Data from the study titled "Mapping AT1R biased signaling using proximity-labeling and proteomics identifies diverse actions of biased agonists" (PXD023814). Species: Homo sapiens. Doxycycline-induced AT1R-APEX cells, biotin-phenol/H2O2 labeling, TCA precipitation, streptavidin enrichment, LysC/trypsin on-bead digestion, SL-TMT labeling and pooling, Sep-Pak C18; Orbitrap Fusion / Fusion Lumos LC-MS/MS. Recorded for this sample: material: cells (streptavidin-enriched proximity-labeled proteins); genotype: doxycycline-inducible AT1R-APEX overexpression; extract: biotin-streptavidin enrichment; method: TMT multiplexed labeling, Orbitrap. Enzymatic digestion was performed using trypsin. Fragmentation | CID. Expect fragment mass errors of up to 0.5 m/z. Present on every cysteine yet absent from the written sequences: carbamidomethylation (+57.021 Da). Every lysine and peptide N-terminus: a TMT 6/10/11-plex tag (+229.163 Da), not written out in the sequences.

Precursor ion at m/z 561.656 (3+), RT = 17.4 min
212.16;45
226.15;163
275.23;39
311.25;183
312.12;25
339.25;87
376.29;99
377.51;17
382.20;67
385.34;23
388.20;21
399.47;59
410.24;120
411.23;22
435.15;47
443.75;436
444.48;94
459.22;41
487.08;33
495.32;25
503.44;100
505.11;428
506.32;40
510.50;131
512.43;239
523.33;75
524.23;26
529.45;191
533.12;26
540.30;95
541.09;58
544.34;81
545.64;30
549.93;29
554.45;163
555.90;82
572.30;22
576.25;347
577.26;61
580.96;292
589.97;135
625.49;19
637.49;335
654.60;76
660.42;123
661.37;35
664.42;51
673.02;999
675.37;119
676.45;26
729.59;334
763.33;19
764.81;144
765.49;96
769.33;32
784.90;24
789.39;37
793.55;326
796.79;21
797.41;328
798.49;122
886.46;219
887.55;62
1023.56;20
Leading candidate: LGLERADTAEK with a sodium ion in place of a proton (+21.982 Da) (unlocalised) (90%)
Protein: Secernin-3 (SCRN3, Q0VDG4)
Protein positions: 115-125
Species: Homo sapiens
Fragment assignments:
y1 376.29
y2 505.11
y3 576.25
y4 2+ 339.25
b8 2+ 554.45
b9 2+ 589.97
y4-NH3 660.42
y7-H2O 2+ 512.43
b2-H2O 382.20
b9-H2O 2+ 580.96
precursor-H2O 3+ 555.90
y3 isotope 577.26
y4-NH3 isotope 661.37